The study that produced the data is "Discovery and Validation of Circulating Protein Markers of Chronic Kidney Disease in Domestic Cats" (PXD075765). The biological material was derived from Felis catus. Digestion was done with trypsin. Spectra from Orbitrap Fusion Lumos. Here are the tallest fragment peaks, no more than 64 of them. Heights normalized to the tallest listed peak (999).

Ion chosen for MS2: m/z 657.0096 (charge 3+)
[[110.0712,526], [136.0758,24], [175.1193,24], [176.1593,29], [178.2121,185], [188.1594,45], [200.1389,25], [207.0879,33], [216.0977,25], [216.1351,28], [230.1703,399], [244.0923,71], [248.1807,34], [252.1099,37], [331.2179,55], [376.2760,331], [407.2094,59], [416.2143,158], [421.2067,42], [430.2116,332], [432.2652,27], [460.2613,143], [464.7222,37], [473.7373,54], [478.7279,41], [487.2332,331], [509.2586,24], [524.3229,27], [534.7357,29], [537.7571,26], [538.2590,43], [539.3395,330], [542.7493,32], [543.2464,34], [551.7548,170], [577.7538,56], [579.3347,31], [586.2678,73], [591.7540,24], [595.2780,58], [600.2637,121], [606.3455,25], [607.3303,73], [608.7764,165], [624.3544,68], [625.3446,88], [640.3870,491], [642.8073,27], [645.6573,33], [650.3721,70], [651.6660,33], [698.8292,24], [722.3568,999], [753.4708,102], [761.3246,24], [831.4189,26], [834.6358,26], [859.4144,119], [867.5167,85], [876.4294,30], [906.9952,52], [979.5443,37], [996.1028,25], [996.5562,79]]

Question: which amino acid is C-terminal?
K = lysine.

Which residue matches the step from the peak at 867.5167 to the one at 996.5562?
The gap amounts to 129.0395; the matching residue is glutamate (E) at residue mass 129.0426.

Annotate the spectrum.
110.0712 is imm(H), 136.0758 is imm(Y), 216.0977 is internal-NE-28, 230.1703 is whole tag, 244.0923 is internal-NE, 252.1099 is internal-HN, 331.2179 is b1, 376.2760 is y1, 421.2067 is b5-18(2+), 430.2116 is b5(2+), 432.2652 is a2, 460.2613 is b2, 487.2332 is b6(2+), 539.3395 is y2, 542.7493 is b7-18(2+), 543.2464 is b7-17(2+), 551.7548 is b7(2+), 579.3347 is a3, 600.2637 is b8-17(2+), 607.3303 is b3, 608.7764 is b8(2+), 640.3870 is y3, 722.3568 is b4, 753.4708 is y4, 831.4189 is a5, 859.4144 is b5, 867.5167 is y5, 996.5562 is y6

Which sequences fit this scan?
[TMT6plex]-TEFDHNENITYK[TMT6plex] - very high